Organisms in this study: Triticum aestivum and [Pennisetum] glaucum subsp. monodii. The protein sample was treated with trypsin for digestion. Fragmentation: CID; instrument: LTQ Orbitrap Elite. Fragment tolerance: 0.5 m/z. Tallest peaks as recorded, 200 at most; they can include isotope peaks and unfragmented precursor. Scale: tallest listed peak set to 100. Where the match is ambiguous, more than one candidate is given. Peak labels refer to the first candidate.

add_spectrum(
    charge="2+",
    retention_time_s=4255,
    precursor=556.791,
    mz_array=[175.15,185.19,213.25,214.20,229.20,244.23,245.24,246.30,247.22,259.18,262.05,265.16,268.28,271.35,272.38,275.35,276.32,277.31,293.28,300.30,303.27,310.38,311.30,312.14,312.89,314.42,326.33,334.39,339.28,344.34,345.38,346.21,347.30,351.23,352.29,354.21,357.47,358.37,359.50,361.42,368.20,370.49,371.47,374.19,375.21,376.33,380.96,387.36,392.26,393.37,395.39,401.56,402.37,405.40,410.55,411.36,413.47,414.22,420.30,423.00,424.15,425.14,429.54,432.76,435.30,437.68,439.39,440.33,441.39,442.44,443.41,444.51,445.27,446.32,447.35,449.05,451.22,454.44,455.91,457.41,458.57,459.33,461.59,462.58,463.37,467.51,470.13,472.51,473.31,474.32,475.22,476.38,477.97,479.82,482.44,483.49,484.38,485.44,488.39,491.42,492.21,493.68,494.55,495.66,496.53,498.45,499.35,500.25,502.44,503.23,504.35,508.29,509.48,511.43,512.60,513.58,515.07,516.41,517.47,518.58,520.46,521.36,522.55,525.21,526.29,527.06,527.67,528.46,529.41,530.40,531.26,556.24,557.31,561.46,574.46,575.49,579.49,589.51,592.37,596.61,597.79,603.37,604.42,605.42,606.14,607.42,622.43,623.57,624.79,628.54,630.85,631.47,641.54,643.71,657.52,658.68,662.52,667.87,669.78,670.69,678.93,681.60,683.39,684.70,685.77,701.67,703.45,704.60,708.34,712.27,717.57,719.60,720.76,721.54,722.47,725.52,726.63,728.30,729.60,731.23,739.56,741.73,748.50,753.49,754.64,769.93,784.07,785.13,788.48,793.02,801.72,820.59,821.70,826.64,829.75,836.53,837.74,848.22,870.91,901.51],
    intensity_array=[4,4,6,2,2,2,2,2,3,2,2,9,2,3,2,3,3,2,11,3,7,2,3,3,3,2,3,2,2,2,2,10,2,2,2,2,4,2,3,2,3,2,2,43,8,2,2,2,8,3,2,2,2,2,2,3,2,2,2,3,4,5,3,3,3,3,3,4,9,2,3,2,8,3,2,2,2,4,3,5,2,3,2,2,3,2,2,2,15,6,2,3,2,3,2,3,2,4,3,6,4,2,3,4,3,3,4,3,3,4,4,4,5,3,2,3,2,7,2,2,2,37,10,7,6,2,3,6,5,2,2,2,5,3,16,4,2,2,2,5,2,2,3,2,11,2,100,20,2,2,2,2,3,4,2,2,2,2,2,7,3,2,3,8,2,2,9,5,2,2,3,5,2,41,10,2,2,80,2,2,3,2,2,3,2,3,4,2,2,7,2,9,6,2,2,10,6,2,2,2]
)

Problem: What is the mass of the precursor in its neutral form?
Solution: 1111.567 Da, which is the difference m/z − 1.00728 multiplied by 2.

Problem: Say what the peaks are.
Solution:
y1 +R 175.15
y2 +Q 303.27
y4 +FA 521.36
y5 +T 622.43
y6 +V 721.54
y7 +V 820.59
b2 +EY 293.28
b3 +V 392.26
b4 +V 491.42
b5 +T 592.37
y5-H2O 604.42
y6-H2O 703.45
b4-H2O 473.31
b5-H2O 574.46
a2 265.16
y3 or b3-H2O 374.19
b3 M+1 393.37
b4-H2O M+1 474.32
y4 M+1 522.55
b5-H2O M+1 575.49
y5 M+1 623.57
y6-H2O M+1 704.60
y6 M+1 722.47
y7 M+1 821.70

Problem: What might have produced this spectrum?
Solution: {"EYVVTFAQR": "99%"}

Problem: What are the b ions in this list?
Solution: b2, b3, b4 and b5.

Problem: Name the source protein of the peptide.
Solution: Subtilisin-like protease (LOC123145758, A0A3B6QMB4, Triticum aestivum), residues 787 to 795; number of other genes with the same peptide: 5.

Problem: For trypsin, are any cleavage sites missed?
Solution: Zero.

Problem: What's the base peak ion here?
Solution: m/z 622.43 represents y5, namely the last 5 residues (TFAQR), charge 1+.